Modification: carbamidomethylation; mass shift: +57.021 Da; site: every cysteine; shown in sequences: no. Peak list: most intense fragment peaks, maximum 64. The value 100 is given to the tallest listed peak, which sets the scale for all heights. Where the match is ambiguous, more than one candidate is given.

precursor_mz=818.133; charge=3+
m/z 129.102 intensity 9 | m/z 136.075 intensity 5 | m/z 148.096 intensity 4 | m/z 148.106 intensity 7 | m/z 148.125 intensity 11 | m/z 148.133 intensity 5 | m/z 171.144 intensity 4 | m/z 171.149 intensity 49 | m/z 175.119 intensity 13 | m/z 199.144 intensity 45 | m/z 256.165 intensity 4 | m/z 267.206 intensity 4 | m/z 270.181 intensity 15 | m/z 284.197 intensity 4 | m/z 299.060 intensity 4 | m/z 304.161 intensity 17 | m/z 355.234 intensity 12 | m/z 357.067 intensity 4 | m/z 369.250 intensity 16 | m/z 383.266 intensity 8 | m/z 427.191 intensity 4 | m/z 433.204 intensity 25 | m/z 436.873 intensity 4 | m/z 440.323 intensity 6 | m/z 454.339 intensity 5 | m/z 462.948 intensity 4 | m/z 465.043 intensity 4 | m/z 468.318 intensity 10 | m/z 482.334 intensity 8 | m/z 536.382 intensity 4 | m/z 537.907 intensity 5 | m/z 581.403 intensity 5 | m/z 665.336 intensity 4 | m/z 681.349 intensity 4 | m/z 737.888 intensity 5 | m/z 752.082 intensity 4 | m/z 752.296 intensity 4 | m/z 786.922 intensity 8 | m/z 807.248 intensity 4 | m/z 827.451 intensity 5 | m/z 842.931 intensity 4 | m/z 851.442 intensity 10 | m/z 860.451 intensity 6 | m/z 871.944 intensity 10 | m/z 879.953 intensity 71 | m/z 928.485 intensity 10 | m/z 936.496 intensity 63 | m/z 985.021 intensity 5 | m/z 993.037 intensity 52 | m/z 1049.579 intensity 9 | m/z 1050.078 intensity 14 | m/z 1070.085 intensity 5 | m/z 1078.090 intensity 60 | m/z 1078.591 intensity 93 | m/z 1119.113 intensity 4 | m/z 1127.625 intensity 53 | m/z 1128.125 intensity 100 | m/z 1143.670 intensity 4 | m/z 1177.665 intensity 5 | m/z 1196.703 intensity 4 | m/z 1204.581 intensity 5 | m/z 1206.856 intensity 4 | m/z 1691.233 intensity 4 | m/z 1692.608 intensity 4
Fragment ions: 175.119 -> y1, 304.161 -> y2, 433.204 -> y3, 860.451 -> y7, 1204.581 -> y10, 786.922 -> y13^2, 851.442 -> y14^2, 879.953 -> y15^2, 936.496 -> y16^2, 993.037 -> y17^2, 1049.579 -> y18^2, 1078.090 -> y19^2, 1127.625 -> y20^2, 752.082 -> y20^3, 199.144 -> b2, 355.234 -> b4, 468.318 -> b5, 581.403 -> b6, 842.931 -> y14-NH3^2, 1119.113 -> y20-NH3^2, 171.149 -> a2, 440.323 -> a5, 256.165 -> internal-VVG, 270.181 -> internal-VGL, 284.197 -> internal-GLL, 369.250 -> internal-VVGL, 383.266 -> internal-VGLL, 1050.078 -> y18^2 iso1, 1078.591 -> y19^2 iso1, 1128.125 -> y20^2 iso1
Likeliest peptide: VVVGLLLGEVIRTNELKADEER - 99%
Theoretical neutral mass: 2451.3697 Da
Matched intensity: 82%
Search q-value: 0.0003
Precursor neutral mass: 2451.377 Da
Residues whose order the peaks leave open: V10-R12, T13-E15, L16-D19

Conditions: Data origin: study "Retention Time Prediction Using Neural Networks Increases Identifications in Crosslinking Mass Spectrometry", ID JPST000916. Organism of origin: Escherichia coli. Conditions of this sample: material: Fanconi anaemia monoubiquitin ligase complex; extract: SCX fractionation; fraction: SCX 25 to 28. Peptides were generated by digestion with trypsin. Mass spectrometer: Q Exactive.